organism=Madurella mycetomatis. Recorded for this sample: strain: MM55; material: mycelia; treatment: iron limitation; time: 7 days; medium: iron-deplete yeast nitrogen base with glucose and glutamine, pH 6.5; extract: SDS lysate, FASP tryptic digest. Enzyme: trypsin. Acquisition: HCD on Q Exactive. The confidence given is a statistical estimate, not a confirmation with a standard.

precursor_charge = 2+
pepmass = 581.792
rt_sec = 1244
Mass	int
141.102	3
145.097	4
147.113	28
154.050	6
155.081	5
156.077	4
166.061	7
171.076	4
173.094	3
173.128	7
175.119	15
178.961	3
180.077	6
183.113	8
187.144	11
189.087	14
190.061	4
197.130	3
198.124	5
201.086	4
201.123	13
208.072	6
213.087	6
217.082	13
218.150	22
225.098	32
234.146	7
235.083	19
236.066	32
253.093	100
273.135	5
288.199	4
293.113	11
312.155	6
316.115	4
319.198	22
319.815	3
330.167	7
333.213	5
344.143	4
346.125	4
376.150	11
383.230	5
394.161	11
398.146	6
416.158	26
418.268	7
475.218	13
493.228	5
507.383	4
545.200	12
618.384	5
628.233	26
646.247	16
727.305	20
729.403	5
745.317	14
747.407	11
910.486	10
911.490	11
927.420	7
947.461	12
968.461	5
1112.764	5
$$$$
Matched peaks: 147.113 is y1 +K; 218.150 is y2 +A; 319.198 is y3 +T; 418.268 is y4 +V; 618.384 is y6 +TV; 910.486 is y8 +YE; 253.093 is b2 +DH; 416.158 is b3 +Y; 545.200 is b4 +E; 646.247 is b5 +T; 745.317 is b6 +V; 201.123 is y2-NH3; 235.083 is b2-H2O; 398.146 is b3-H2O; 628.233 is b5-H2O; 727.305 is b6-H2O; 927.420 is b8-H2O; 225.098 is a2; 145.097 is int. TA-CO; 155.081 is int. TA-H2O; 173.094 is int. TA; 293.113 is int. YE; 312.155 is int. ETV-H2O; 330.167 is int. ETV; 376.150 is int. YET-H2O; 394.161 is int. YET; 493.228 is int. YETV; 911.490 is y8 isotope
Call: DHYETVVTAK (secure, 99%)
Theoretical neutral mass: 1161.5666 Da | Cleavages seen: 8 of 9 | From protein: Oxygen-dependent choline dehydrogenase (MMYC01_203429, A0A175W912) | Residues: 407-416 | Taxon: Madurella mycetomatis | Stretches of unproven order: D1-H2